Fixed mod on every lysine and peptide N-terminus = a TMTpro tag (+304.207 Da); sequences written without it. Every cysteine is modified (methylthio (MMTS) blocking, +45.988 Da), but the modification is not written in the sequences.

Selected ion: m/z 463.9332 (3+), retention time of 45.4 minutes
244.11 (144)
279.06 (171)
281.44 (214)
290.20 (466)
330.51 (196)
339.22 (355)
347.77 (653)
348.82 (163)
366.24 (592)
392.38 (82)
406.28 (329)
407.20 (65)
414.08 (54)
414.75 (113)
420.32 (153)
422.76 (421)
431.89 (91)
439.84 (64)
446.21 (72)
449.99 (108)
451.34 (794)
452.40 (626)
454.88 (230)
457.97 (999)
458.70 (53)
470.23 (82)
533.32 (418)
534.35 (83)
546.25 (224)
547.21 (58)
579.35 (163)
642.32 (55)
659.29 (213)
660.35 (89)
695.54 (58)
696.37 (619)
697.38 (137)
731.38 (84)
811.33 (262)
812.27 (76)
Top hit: LQNALNEQR
ID confidence: moderate, 75%
Not ruled out: something unlisted - very weak, 25%
Observed mass: 1388.778 Da
Identified fragments: y7 2+ or b5 2+ at 422.76, precursor-H2O 3+ at 457.97, y4 or b2 at 546.25, y5 at 659.29, b4 at 731.38

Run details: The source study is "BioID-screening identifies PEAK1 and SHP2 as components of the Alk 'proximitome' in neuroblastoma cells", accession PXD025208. The origin of the sample is Homo sapiens. Sample details: strain: neuroblastoma cell line expressing inducible ALK-BirA*; material: cells; extract: streptavidin pull-down of biotinylated proteins. Protease: trypsin. Fragmentation was carried out by CID, with Orbitrap Fusion Lumos as the instrument. Fragments were measured at unit resolution, so match them within 0.5 m/z.